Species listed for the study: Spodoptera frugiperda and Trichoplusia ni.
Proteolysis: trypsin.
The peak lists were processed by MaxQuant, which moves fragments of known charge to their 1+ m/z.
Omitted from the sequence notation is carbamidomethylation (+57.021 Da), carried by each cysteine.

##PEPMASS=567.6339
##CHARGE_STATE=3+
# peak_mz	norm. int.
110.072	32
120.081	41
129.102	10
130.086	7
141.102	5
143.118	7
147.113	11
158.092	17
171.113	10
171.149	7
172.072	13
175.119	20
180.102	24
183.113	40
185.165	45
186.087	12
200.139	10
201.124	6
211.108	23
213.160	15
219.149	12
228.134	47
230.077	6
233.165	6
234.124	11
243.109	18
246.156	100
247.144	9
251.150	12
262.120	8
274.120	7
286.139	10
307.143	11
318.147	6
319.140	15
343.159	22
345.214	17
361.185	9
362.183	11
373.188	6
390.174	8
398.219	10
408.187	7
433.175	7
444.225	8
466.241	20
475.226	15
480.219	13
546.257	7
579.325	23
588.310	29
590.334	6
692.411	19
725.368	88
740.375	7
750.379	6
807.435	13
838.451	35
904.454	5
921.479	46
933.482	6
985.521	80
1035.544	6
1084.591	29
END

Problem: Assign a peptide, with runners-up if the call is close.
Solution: LNAGNFVFIHLNDAR, 99%

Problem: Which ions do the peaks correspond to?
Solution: 175.119 -> y1; 246.156 -> y2; 361.185 -> y3; 475.226 -> y4; 588.310 -> y5; 725.368 -> y6; 838.451 -> y7; 985.521 -> y8; 1084.591 -> y9; 228.134 -> b2; 158.092 -> y1-NH3; 211.108 -> b2-NH3; 200.139 -> a2; 172.072 -> int. GN; 186.087 -> int. NA; 219.149 -> int. FV-CO; 230.077 -> int. ND; 234.124 -> int. NF-CO; 243.109 -> int. NAG; 247.144 -> int. FV; 251.150 -> int. IH; 262.120 -> int. NF; 319.140 -> int. GNF; 343.159 -> int. LND; 390.174 -> int. AGNF; 398.219 -> int. FIH; 480.219 -> int. HLND; 110.072 -> immonium H; 120.081 -> immonium F

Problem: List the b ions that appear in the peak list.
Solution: b2.